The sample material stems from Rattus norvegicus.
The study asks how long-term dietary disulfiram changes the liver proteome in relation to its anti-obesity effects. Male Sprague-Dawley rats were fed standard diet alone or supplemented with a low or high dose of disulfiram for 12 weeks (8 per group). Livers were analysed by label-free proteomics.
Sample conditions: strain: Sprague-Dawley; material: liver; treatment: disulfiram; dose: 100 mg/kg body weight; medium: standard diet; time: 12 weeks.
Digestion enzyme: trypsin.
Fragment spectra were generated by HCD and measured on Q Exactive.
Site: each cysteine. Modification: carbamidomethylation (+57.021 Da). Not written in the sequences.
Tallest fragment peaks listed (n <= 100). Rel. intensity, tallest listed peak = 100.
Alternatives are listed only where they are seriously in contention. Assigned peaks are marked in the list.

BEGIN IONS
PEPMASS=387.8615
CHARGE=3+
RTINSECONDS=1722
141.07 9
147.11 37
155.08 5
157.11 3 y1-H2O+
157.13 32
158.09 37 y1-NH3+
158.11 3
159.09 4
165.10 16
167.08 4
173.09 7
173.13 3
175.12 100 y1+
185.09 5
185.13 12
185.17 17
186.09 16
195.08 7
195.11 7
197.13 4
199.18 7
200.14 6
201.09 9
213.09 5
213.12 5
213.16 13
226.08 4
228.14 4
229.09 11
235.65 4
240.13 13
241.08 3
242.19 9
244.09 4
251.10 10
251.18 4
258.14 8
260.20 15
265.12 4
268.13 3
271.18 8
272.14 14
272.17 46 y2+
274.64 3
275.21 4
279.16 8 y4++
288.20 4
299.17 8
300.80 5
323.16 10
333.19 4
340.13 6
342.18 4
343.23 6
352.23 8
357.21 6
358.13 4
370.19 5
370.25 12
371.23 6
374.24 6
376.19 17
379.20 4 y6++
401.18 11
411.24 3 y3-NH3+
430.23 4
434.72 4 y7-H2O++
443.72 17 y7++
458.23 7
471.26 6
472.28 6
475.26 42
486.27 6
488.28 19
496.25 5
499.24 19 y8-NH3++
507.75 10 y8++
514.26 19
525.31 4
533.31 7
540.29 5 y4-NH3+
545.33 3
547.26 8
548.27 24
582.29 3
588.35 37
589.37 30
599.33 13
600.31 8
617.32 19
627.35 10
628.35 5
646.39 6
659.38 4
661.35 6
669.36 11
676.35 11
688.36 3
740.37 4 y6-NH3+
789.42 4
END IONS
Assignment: FQEAEERPR
Match probability: 0.98
Modifications: none | Chemical formula: C49H76N16O17 | Monoisotopic mass: 1160.5574 Da | Backbone bonds with an ion: 6 of 8 | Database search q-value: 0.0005
Probably mixed in: NALVNSR [z=2] - b2+ 186.09, b3+ 299.17, y3+ 376.19, y4+ 475.26, y5+ 588.35